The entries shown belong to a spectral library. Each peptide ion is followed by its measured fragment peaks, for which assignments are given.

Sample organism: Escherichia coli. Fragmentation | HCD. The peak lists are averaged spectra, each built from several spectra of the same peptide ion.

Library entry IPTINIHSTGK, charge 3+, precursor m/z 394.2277
(102.0551, 4%)
(104.0530, 22%)
(110.0715, 38%) = H immonium
(112.0872, 5%)
(116.0709, 4%)
(120.0810, 26%)
(129.1025, 19%) = y1-H2O
(130.0865, 13%) = y1-NH3
(133.0320, 5%)
(136.0760, 5%)
(141.1024, 5%)
(143.1182, 6%)
(147.1131, 17%) = y1
(150.0585, 15%)
(157.1336, 5%)
(158.0925, 5%)
(159.0919, 12%)
(166.0616, 6%)
(166.0865, 6%)
(169.1338, 6%)
(171.1130, 21%)
(175.1193, 29%)
(181.0972, 11%)
(187.1444, 39%)
(191.0847, 4%)
(197.1288, 7%)
(199.1080, 14%)
(200.1394, 5%)
(201.1059, 12%)
(201.1237, 5%)
(204.1346, 11%) = y2
(215.1394, 8%)
(223.1561, 4%)
(225.0987, 5%)
(229.1007, 6%)
(234.1244, 4%)
(244.1656, 7%)
(251.1505, 12%)
(263.1394, 100%)
(271.1765, 4%)
(288.2031, 6%)
(305.1836, 5%) = y3
(329.1827, 6%) = int. TIN
(332.1655, 4%)
(332.6260, 4%)
(341.6296, 11%)
(342.1256, 7%)
(343.2346, 13%)
(354.1505, 39%)
(359.2399, 15%)
(365.1933, 6%) = int. NIH
(366.1781, 4%)
(381.2504, 8%)
(392.2146, 14%) = y4
(404.1642, 6%)
(426.2352, 8%) = int. PTIN
(460.7036, 4%)
(490.2791, 8%)
(511.2681, 6%) = y5-H2O
(529.2734, 17%) = y5
(642.3580, 7%) = y6
(756.4000, 15%) = y7
(869.4834, 4%) = y8
(970.5349, 4%) = y9
Assignment confidence: 0.99

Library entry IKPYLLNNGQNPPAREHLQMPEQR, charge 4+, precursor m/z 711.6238
(197.1661, 9%)
(219.0814, 7%)
(233.1297, 59%) = int. PY-CO
(242.1875, 27%) = b2
(249.1613, 7%)
(261.1248, 68%) = int. PY
(276.1035, 16%)
(303.1792, 36%) = y2
(314.1733, 7%)
(374.2095, 50%) = int. PYL
(375.1701, 15%)
(416.2656, 12%)
(487.2948, 11%) = int. PYLL
(529.2758, 29%) = y4
(601.3365, 7%) = int. PYLLN
(648.3160, 18%)
(651.3305, 8%) = y22 4+
(651.5833, 9%) = y22 4+ iso1
(660.3156, 17%) = y5
(662.3302, 6%) = y10 2+
(698.3524, 7%)
(703.3711, 16%)
(703.8618, 12%)
(706.0133, 6%) = y18 3+
(732.4036, 6%)
(738.3660, 7%)
(743.7095, 7%) = y19 3+
(746.3807, 28%) = y12 2+
(781.4030, 9%) = y20 3+
(786.3969, 13%) = y13-NH3 2+
(788.3752, 16%) = y6
(789.3946, 7%)
(794.9081, 100%) = y13 2+
(804.4051, 9%)
(836.0930, 6%)
(843.4198, 9%) = y14-NH3 2+
(851.4277, 9%)
(851.9297, 47%) = y14 2+
(857.4198, 6%)
(861.4491, 12%)
(862.4399, 19%)
(868.1124, 34%) = y22 3+
(901.4668, 10%) = y7
(907.9604, 8%)
(915.9632, 7%) = y15 2+
(916.4637, 9%) = y15 2+ iso1
(944.4712, 21%) = y16 2+
(960.5168, 8%)
(972.0093, 5%)
(1001.4934, 18%) = y17 2+
(1008.4851, 7%)
(1019.4968, 15%)
(1047.5494, 27%)
(1050.0028, 8%) = y18-NH3 2+
(1058.5135, 37%) = y18 2+
(1102.5225, 14%)
(1107.0465, 7%)
(1115.0587, 30%) = y19 2+
(1146.6191, 13%)
(1163.5900, 6%)
(1171.6068, 23%) = y20 2+
(1182.5610, 26%)
(1253.1339, 7%) = y21 2+
(1295.6455, 12%)
Assignment confidence: 0.99

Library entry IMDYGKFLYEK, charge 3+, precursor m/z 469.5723
(101.0720, 7%)
(102.0560, 19%) = E immonium
(104.0539, 42%) = M immonium
(110.0723, 33%)
(115.0876, 7%)
(116.0716, 19%)
(120.0817, 34%) = F immonium
(124.1130, 7%)
(129.1032, 100%) = y1-H2O
(130.0872, 34%) = y1-NH3
(136.0766, 80%) = Y immonium
(143.1189, 7%)
(147.1137, 50%) = y1
(157.1346, 9%)
(159.0927, 16%)
(169.1346, 82%)
(171.1504, 11%)
(173.1298, 9%)
(175.1202, 19%)
(183.1505, 9%)
(186.1248, 27%) = int. GK
(187.0724, 6%)
(187.1089, 7%)
(197.1298, 10%)
(199.1817, 8%)
(200.1406, 14%)
(201.0705, 9%)
(201.1247, 11%)
(207.1142, 6%)
(211.1456, 8%)
(213.1249, 52%)
(217.1382, 63%) = a2
(219.0810, 12%) = int. MD-CO
(223.1568, 8%)
(226.1202, 7%)
(227.1768, 7%)
(233.1659, 8%) = int. FL-CO
(240.1359, 8%)
(245.1325, 10%) = b2
(247.0764, 27%) = int. MD
(249.1614, 7%)
(251.1042, 47%) = int. DY-CO
(251.1511, 9%)
(258.1461, 23%) = y2-H2O
(261.1613, 7%) = int. FL
(276.1572, 17%) = y2
(279.0992, 7%) = int. DY
(296.1994, 8%)
(370.1975, 10%)
(439.2212, 26%) = y3
(442.2567, 9%)
(442.7504, 10%) = y7 2+
(524.2820, 41%) = y8 2+
(552.3075, 18%) = y4
(581.7959, 28%) = y9 2+
(647.3153, 29%) = y10 2+
(699.3697, 42%) = y5
(711.4568, 12%)
(724.3652, 6%)
(739.3872, 10%)
(827.4694, 9%) = y6
(884.4927, 40%) = y7
(1047.5562, 15%) = y8
(1162.5852, 12%) = y9
Assignment confidence: 0.99

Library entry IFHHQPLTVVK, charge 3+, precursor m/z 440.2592
(101.0715, 30%) = Q immonium
(110.0717, 100%) = H immonium
(120.0812, 82%) = F immonium
(129.1026, 89%) = y1-H2O
(130.0866, 66%) = y1-NH3
(136.0760, 34%)
(147.1131, 88%) = y1
(155.0932, 13%)
(166.0615, 13%)
(173.1288, 13%) = y3 2+
(175.1193, 23%)
(183.1495, 21%) = int. PL-CO
(197.1287, 7%)
(201.1238, 24%) = int. TV
(211.1444, 12%) = int. PL
(215.1393, 9%) = y4-NH3 2+
(226.1190, 8%) = int. QP
(228.1713, 8%) = y2-H2O
(233.1652, 45%) = a2
(246.1816, 49%) = y2
(247.1306, 9%) = int. HH-CO
(249.0985, 17%)
(257.1400, 12%) = int. FH-CO
(258.0989, 11%)
(261.1599, 8%) = b2
(266.1251, 33%) = int. HQ
(268.1087, 14%)
(275.1255, 32%) = int. HH
(276.6561, 17%)
(285.1351, 54%) = int. FH
(294.1819, 17%) = int. PLT-H2O
(312.1923, 17%) = int. PLT
(318.1754, 7%)
(328.7210, 11%) = y6 2+
(332.1720, 14%) = b5 2+
(345.2503, 11%) = y3
(348.6830, 9%)
(366.7008, 8%)
(380.6986, 12%) = b6 2+
(385.1734, 17%)
(393.2506, 12%)
(398.2193, 32%) = b3
(403.1843, 16%) = int. HHQ
(405.2132, 7%)
(411.2609, 14%) = int. PLTV
(422.1969, 20%) = int. FHH
(443.7619, 10%)
(446.2982, 28%) = y4
(461.2805, 19%) = y8 2+
(478.7599, 16%) = b8-H2O 2+
(507.2832, 15%) = a4
(510.3301, 7%) = int. PLTVV
(521.3059, 8%)
(529.8100, 24%) = y9 2+
(535.2794, 14%) = b4
(550.2525, 17%) = int. FHHQ
(559.3832, 10%) = y5
(603.3426, 16%) = y10 2+
(656.4354, 50%) = y6
(663.3370, 25%) = b5
(696.3574, 7%)
(767.4692, 15%) = y7-NH3
(784.4926, 7%) = y7
(921.5531, 22%) = y8
Assignment confidence: 0.99

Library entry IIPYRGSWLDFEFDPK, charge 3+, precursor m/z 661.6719
(141.1027, 2%)
(147.0768, 3%)
(147.1131, 15%) = y1
(155.0817, 2%)
(159.0920, 3%) = W immonium
(168.1794, 2%)
(169.1339, 5%)
(173.1290, 2%)
(175.1194, 3%)
(183.1130, 2%)
(183.1497, 22%) = int. IP-CO
(186.1241, 2%)
(187.1446, 6%)
(197.1289, 3%)
(199.1809, 53%) = a2
(201.1239, 19%) = int. LD-CO
(209.1289, 2%)
(211.1446, 30%) = int. IP
(212.1035, 3%)
(213.0874, 3%) = int. DP
(215.1394, 14%)
(217.0822, 3%)
(217.1357, 6%)
(226.1554, 17%) = y2-H2O
(227.1766, 11%) = b2
(229.1187, 6%) = int. LD
(229.1552, 10%)
(230.1145, 5%)
(233.1292, 5%) = int. PY-CO
(235.1082, 4%)
(243.1349, 2%)
(244.1323, 10%)
(244.1660, 100%) = y2
(245.1311, 5%)
(249.1241, 2%)
(254.1505, 2%)
(261.1239, 4%) = int. PY
(284.1254, 3%)
(341.1826, 3%) = y3-H2O
(359.1938, 3%) = y3
(360.1877, 6%)
(374.1344, 2%)
(374.1836, 2%)
(397.2098, 3%)
(416.7274, 5%)
(488.2383, 8%)
(506.2623, 5%) = y4
(626.2941, 2%)
(635.3046, 4%) = y5
(719.3630, 3%)
(747.3586, 9%) = int. PYRGSW
(757.8443, 2%)
(782.3728, 7%) = y6
(832.4487, 3%)
(861.4426, 3%)
(878.9217, 24%) = y14 2+
(897.4000, 7%) = y7
(975.4694, 21%)
(1080.5469, 7%)
(1122.5391, 4%)
(1251.5817, 7%)
(1514.6772, 43%)
Assignment confidence: 0.99